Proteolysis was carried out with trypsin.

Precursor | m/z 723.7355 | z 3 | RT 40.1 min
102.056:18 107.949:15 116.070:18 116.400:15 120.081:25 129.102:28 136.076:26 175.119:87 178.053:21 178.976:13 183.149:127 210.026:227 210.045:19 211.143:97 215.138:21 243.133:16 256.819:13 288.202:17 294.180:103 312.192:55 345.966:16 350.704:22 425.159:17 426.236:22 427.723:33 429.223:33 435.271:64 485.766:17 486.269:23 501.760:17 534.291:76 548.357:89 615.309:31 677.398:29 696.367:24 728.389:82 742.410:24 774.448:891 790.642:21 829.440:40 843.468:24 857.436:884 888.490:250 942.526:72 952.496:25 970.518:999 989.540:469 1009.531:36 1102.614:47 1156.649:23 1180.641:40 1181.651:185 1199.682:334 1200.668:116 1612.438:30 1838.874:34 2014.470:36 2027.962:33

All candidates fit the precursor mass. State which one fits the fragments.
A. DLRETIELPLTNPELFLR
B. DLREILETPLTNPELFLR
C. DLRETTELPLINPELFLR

(A)
Matches (b and y ions) = 18 for A, 14 for B and 8 for C.

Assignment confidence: 0.99
Peak labels: y1+ +R = 175.119, y2+ +L = 288.202, y3+ +F = 435.271, y4+ +L = 548.357, y5+ +E = 677.398, y6+ +P = 774.448, y7+ +N = 888.490, y8+ +T = 989.540, y9+ +L = 1102.614, y10+ +P = 1199.682, b5+ = 615.309, b6+ +I = 728.389, b7+ +E = 857.436, b7++ = 429.223, b8+ +L = 970.518, b8++ = 485.766, b9++ +P = 534.291, b10+ +L = 1180.641, y8-H2O++ = 486.269, y10-H2O+ = 1181.651, b8-H2O+ = 952.496, a7+ = 829.440, a8+ = 942.526, internal-LP-CO = 183.149, internal-LP = 211.143, internal-TI = 215.138, internal-IE = 243.133, internal-PLT-H2O = 294.180, internal-PLT = 312.192, internal-PLTN = 426.236, imm(E) = 102.056, imm(F) = 120.081